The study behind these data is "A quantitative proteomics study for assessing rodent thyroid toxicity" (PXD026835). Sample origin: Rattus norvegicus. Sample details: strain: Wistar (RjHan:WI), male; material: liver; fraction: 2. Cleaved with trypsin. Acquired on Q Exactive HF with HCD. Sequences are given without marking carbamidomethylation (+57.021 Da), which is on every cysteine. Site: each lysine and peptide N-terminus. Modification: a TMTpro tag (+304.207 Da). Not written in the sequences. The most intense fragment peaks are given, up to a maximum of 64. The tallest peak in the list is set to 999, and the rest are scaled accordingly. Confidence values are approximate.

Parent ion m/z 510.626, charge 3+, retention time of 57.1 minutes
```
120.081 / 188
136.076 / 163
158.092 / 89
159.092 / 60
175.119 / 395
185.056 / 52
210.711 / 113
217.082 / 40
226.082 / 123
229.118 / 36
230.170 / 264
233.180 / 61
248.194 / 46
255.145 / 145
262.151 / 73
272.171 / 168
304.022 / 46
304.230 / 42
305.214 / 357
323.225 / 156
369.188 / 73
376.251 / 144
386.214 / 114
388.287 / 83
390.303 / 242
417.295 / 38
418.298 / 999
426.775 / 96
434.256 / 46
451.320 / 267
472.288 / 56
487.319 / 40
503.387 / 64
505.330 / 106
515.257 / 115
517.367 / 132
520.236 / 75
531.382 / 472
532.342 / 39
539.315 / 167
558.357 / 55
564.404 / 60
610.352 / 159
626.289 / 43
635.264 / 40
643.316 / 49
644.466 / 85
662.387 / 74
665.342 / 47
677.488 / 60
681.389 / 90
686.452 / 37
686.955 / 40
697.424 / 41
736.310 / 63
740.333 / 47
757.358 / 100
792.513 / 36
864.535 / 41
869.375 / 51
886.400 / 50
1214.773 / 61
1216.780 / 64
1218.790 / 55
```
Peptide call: LIIENQENPR 99%
Modifications: only the fixed ones | Chemical formula: C60[13C]7H113N17[15N]2O21 | Intensity explained: 49% | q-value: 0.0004 | Organism: Rattus norvegicus
Labelled peaks: b1+ (418.298); b2+ (531.382); y1+ (175.119); cleaved tag (305.214); a1+ (390.303); y2+ (272.171); y2-NH3+ (255.145); y4+ (515.257); y3+ (386.214); y6+ (757.358); y1-NH3+ (158.092); b3+ (644.466); y3-NH3+ (369.188); a2+ (503.387); y7-NH3+ (869.375); y7+ (886.400); y5+ (643.316); y6-NH3+ (740.333); y5-NH3+ (626.289)